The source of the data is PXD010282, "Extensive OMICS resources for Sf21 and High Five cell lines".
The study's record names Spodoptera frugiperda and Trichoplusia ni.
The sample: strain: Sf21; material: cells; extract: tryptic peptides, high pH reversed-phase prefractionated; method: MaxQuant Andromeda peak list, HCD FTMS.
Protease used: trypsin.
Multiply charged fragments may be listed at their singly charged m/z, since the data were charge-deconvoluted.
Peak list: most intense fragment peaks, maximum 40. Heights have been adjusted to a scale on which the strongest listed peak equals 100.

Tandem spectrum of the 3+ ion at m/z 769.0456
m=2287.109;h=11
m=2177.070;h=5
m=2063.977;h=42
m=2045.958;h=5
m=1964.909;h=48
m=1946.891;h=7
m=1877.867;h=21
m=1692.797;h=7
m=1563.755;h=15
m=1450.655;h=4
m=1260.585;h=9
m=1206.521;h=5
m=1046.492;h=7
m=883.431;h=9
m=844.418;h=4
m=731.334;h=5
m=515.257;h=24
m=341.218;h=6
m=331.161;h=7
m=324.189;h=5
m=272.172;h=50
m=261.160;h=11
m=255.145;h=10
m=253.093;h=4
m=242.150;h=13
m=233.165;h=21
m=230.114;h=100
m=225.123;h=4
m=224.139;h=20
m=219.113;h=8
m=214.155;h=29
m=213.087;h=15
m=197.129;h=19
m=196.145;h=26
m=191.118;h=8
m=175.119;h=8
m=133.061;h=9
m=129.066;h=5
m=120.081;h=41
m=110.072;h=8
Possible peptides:
#1 QLVSGQEFRPW[Trp->Kynurenin]ELTDNEPR, 85%
Modified residues: oxidation to kynurenine on W11 | Molecular formula: C100H153N29O34 | Intensity explained: 58% | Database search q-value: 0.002
Assigned peaks: y2 272.17; y16 1964.91; y17 2063.98; immonium F 120.08; a2 214.16; y4 515.26; y15 1877.87; b2-H2O 224.14; y12 1563.76; b2 242.15; y2-NH3 255.15; y10 1260.59; y1 175.12; y13 1692.80; y16-H2O 1946.89; b3 341.22; b3-NH3 324.19; y17-H2O 2045.96; y6 731.33; y18 2177.07; y7 844.42; b2-NH3 225.12